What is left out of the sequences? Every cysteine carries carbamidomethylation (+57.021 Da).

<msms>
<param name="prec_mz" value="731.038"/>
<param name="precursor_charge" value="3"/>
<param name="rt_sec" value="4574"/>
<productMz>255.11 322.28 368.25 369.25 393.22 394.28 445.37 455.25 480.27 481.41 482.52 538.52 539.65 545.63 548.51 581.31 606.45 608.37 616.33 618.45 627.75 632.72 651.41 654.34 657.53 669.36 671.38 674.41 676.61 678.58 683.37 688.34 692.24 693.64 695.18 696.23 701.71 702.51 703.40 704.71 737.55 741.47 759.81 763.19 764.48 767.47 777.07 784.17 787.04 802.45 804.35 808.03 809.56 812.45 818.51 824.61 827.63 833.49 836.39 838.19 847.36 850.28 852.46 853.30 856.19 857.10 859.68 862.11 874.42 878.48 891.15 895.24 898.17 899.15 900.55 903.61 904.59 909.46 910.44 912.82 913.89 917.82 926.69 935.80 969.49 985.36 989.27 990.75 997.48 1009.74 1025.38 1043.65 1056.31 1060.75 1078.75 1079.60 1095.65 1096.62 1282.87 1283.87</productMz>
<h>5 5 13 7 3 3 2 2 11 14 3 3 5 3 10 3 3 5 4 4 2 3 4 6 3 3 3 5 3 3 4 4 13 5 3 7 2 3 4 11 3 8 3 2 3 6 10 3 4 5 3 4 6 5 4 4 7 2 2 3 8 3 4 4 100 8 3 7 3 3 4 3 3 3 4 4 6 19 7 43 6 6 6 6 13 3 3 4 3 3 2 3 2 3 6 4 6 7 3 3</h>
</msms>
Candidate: [Formyl]-ILLLGTAVESAWGDEQSAFR (85%) or other (15%)
PTMs: formylation on the N-terminus; Theoretical neutral mass: 2190.0957 Da; Bonds covered: 12 of 19; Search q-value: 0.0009; Protein: Gap junction alpha-1 protein (Gja1, P08050); Residues: 34-53; Species: Rattus norvegicus
Fragment ions: 322.28 y_2 | 393.22 y_3 | 480.27 y_4 | 608.37 y_5 | 852.46 y_7 | 909.46 y_8 | 548.51 y_9(2+) | 692.24 y_12(2+) | 777.07 y_14(2+) | 856.19 y_16(2+) | 912.82 y_17(2+) | 255.11 b_2 | 368.25 b_3 | 481.41 b_4 | 809.56 b_8 | 1096.62 b_11 | 482.52 b_4 13C | 910.44 y_8 13C

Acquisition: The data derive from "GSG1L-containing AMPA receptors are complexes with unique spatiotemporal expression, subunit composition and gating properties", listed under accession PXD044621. The sample comes from Rattus norvegicus. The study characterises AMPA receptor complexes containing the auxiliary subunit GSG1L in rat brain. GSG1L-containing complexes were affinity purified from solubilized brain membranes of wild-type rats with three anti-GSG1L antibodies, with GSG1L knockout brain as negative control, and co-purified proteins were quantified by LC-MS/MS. Conditions of this sample: material: brain membranes; extract: affinity purified protein complexes, in-gel tryptic digest. The digest was prepared with trypsin. Note that the instrument was LTQ Orbitrap Elite. The fragment scans are low resolution (about ±0.5 m/z).